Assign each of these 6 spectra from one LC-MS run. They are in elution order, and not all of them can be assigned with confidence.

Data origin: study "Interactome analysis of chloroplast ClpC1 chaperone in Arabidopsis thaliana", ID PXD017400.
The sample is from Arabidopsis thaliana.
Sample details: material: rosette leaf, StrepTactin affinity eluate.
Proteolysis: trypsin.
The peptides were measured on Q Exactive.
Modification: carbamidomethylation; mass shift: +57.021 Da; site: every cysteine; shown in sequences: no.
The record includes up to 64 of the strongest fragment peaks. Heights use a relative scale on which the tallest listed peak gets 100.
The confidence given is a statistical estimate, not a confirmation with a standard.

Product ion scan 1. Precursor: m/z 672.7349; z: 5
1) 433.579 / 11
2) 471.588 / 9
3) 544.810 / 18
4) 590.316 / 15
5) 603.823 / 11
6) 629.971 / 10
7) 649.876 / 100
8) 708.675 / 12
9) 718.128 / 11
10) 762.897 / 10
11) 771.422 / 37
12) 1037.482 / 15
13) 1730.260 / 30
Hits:
* GGETNSSGEEIRESNASINEPLGANKKPSGTTK - about even
Fragment ions: y(6) (590.316) | y(11)(2+) (544.810) | y(13)(2+) (649.876) | y(15)(2+) (771.422) | y(15)-NH3(2+) (762.897)

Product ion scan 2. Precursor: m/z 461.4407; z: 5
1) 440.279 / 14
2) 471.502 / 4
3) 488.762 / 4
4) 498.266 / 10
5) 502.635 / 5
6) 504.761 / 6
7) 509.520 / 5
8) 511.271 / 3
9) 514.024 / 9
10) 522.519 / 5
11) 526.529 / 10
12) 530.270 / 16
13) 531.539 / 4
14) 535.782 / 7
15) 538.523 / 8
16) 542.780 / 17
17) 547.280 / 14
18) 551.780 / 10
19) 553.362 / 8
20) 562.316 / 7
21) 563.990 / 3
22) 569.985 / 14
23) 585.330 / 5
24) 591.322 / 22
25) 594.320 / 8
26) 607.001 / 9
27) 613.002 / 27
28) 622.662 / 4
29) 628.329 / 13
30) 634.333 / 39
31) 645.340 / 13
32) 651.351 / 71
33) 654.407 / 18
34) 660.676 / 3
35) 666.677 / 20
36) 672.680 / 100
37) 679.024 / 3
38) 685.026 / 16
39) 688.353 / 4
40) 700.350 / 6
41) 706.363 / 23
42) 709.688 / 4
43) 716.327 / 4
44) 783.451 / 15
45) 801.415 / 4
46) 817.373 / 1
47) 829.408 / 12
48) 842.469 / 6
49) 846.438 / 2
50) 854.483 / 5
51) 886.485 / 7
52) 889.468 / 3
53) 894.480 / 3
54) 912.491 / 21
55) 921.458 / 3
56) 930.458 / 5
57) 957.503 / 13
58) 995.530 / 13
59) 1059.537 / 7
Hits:
* VSTDESDRLLKM[+15.9949]EETLHKR - almost certain
Fragment ions: y(3) (440.279) | y(4) (553.362) | y(5) (654.407) | y(6) (783.451) | y(7) (912.491) | y(8) (1059.537) | y(8)(2+) (530.270) | y(9)(2+) (594.320) | y(13)(3+) (562.316) | y(14)(2+) (886.485) | y(14)(3+) (591.322) | y(15)(3+) (634.333) | y(16)(3+) (672.680) | y(17)(3+) (706.363) | y(7)-H2O (894.480) | y(8)-CH4SO (995.530) | y(14)-CH4SO(2+) (854.483)

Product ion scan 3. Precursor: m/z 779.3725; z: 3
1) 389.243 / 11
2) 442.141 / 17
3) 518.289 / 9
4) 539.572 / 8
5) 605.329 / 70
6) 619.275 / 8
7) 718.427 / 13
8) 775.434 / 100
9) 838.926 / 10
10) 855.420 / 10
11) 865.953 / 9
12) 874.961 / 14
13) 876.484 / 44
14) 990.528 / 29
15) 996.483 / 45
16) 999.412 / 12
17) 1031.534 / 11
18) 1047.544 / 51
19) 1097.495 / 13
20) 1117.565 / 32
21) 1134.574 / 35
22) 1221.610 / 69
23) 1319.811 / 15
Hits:
* ESQDEAGKGGGVSSGNTGLSETLR - highly likely
Fragment ions: y(3) (389.243) | y(4) (518.289) | y(5) (605.329) | y(7) (775.434) | y(8) (876.484) | y(9) (990.528) | y(10) (1047.544) | y(11) (1134.574) | y(12) (1221.610) | y(18)(2+) (838.926) | y(21)(2+) (996.483) | y(11)-NH3 (1117.565) | y(19)-NH3(2+) (865.953) | b(11)-NH3 (999.412) | b(12)-H2O (1097.495)

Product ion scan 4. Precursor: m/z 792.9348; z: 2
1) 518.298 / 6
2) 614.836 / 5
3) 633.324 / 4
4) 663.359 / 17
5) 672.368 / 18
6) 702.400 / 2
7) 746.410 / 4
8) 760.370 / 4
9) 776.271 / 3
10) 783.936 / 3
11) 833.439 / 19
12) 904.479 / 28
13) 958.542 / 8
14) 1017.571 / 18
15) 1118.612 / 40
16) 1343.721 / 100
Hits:
* QIPQTLASIDTLER - almost certain
Fragment ions: y(4) (518.298) | y(5) (633.324) | y(6) (746.410) | y(7) (833.439) | y(8) (904.479) | y(9) (1017.571) | y(10) (1118.612) | y(12) (1343.721) | y(12)(2+) (672.368) | y(11)-H2O(2+) (614.836) | y(12)-H2O(2+) (663.359) | precursor-H2O(2+) (783.936)

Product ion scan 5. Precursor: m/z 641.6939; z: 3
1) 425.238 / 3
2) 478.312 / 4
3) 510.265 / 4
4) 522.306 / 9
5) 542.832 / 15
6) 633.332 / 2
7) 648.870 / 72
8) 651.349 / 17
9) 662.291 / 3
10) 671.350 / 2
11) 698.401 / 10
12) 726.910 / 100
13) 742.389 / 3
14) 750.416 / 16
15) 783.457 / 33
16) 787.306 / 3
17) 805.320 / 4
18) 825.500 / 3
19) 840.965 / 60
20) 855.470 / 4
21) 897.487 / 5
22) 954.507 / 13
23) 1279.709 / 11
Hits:
* EIDIGVPDEIGRLEVLR - highly likely
Fragment ions: y(8)(2+) (478.312) | y(9)(2+) (542.832) | y(11)(2+) (648.870) | y(12)(2+) (698.401) | y(13)(2+) (726.910) | y(14)(2+) (783.457) | y(15)(2+) (840.965) | y(7)-NH3 (825.500) | y(11)-NH3 (1279.709) | b(5)-H2O (510.265)

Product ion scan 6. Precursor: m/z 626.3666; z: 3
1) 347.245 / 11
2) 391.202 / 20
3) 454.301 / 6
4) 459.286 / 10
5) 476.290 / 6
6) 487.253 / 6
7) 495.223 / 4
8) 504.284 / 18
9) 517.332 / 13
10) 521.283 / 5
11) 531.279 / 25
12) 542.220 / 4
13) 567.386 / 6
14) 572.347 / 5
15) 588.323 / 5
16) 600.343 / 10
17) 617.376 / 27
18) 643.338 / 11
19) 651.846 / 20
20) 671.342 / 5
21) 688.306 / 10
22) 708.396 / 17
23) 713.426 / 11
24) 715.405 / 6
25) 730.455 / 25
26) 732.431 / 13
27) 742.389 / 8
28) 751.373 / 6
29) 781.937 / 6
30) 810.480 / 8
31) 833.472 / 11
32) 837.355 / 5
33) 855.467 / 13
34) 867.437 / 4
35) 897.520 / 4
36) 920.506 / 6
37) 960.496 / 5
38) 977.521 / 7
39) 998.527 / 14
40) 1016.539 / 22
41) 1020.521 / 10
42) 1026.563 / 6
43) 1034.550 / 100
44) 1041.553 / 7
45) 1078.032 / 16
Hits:
* ILLLNYIGGSTNTGILSK - highly likely
Fragment ions: y(5) (517.332) | y(7) (732.431) | y(8) (833.472) | y(9) (920.506) | y(10) (977.521) | y(11) (1034.550) | b(5) (567.386) | b(6) (730.455) | y(7)-NH3 (715.405) | y(10)-NH3 (960.496) | y(11)-H2O (1016.539) | b(6)-NH3 (713.426) | internal-LLLN (454.301) | internal-LLNY (504.284)